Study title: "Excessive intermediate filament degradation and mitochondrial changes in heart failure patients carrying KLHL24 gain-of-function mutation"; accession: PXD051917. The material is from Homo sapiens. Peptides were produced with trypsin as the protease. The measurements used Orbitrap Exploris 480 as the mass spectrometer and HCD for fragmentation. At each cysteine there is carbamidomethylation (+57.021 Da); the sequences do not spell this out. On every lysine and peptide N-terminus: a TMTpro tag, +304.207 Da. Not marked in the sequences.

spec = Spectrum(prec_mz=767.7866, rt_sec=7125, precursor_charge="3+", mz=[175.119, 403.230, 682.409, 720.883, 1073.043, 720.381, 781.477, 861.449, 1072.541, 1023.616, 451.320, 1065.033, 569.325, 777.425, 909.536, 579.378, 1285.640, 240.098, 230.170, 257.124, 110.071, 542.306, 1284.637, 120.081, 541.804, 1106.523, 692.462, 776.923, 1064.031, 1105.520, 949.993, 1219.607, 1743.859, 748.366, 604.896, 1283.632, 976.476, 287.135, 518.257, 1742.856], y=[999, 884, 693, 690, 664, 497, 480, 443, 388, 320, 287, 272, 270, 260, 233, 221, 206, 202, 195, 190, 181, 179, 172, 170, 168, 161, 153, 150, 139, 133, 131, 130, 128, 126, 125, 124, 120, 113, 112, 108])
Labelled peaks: 451.320 = y1 +K, 579.378 = y2 +Q, 692.462 = y3 +L, 1023.616 = y6 +PSF, 569.325 = b2 +YT, 682.409 = b3 +I, 781.477 = b4 +V, 909.536 = b5 +Q, 120.081 = immonium F
Candidates, best first:
- YTIVQQQIPSFLQK | 99%
Intensity explained: 25%
Bonds covered: 8 of 13
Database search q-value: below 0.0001
Observed mass: 2300.338 Da
Order taken from the database: Y1-T2, Q6-I8, P9-F11
Probable co-eluting peptide: HRLQNEIEDLMVDVER/3 at m/z 767.40, with 175.119 = y1, 403.230 = y3, 518.257 = y4, 748.366 = y6, 861.449 = y7, 976.476 = y8, 1105.520 = y9